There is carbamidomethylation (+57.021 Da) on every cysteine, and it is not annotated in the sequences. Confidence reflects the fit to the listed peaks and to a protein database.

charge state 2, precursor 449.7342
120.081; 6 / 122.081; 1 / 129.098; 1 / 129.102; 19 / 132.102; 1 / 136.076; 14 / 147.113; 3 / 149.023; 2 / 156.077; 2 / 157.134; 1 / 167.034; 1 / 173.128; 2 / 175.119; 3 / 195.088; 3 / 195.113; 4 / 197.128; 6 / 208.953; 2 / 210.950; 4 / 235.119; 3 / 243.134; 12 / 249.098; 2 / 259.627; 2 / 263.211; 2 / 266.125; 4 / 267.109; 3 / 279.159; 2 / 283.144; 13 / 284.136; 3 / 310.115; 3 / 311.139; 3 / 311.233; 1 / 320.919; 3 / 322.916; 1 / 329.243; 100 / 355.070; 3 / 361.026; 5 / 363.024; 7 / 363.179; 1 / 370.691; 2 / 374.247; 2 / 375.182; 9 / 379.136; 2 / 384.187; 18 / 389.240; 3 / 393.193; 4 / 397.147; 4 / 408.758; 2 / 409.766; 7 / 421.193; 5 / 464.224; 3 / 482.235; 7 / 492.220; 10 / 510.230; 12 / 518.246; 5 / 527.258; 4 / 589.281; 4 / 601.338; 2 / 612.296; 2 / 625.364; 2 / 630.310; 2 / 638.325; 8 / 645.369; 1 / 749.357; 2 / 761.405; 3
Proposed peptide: HGDSLKEI
Est. probability: 99%
Molecular formula: C38H63N11O14
Monoisotopic mass: 897.4556 Da
Matched intensity: 26%
Bond coverage: 7 of 7
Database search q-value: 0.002
Specificity: one end was not made by the enzyme
Peak labels:
120.081; 6 = none / 122.081; 1 = none / 129.098; 1 = none / 129.102; 19 = none / 132.102; 1 = y1 / 136.076; 14 = none / 147.113; 3 = none / 149.023; 2 = none / 156.077; 2 = none / 157.134; 1 = none / 167.034; 1 = none / 173.128; 2 = none / 175.119; 3 = none / 195.088; 3 = b2 / 195.113; 4 = none / 197.128; 6 = none / 208.953; 2 = none / 210.950; 4 = none / 235.119; 3 = none / 243.134; 12 = y2-H2O / 249.098; 2 = none / 259.627; 2 = none / 263.211; 2 = none / 266.125; 4 = none / 267.109; 3 = none / 279.159; 2 = none / 283.144; 13 = none / 284.136; 3 = none / 310.115; 3 = b3 / 311.139; 3 = none / 311.233; 1 = none / 320.919; 3 = none / 322.916; 1 = none / 329.243; 100 = none / 355.070; 3 = none / 361.026; 5 = none / 363.024; 7 = none / 363.179; 1 = none / 370.691; 2 = none / 374.247; 2 = none / 375.182; 9 = b7-H2O++ / 379.136; 2 = b4-H2O / 384.187; 18 = b7++ / 389.240; 3 = y3 / 393.193; 4 = none / 397.147; 4 = b4 / 408.758; 2 = none / 409.766; 7 = none / 421.193; 5 = none / 464.224; 3 = none / 482.235; 7 = a5 / 492.220; 10 = b5-H2O / 510.230; 12 = b5 / 518.246; 5 = none / 527.258; 4 = none / 589.281; 4 = none / 601.338; 2 = none / 612.296; 2 = none / 625.364; 2 = none / 630.310; 2 = none / 638.325; 8 = b6 / 645.369; 1 = none / 749.357; 2 = b7-H2O / 761.405; 3 = y7

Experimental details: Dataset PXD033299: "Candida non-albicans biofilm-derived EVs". Sample species: Lodderomyces parapsilosis CDC317. The study characterises extracellular vesicles released by biofilms of three non-albicans Candida species, including their size and protein cargo and their effects on macrophage-like cells and antifungal resistance. This dataset holds the proteome of EVs from a 48 h Candida parapsilosis biofilm grown in RPMI 1640. Sample details: strain: CDC 317 (ATCC MYA-4646); material: biofilm-derived extracellular vesicles; medium: RPMI 1640; time: 48 h biofilm; setting: biofilm in roller bottles, 37 °C. The proteins had been digested by trypsin. Measured on Q Exactive.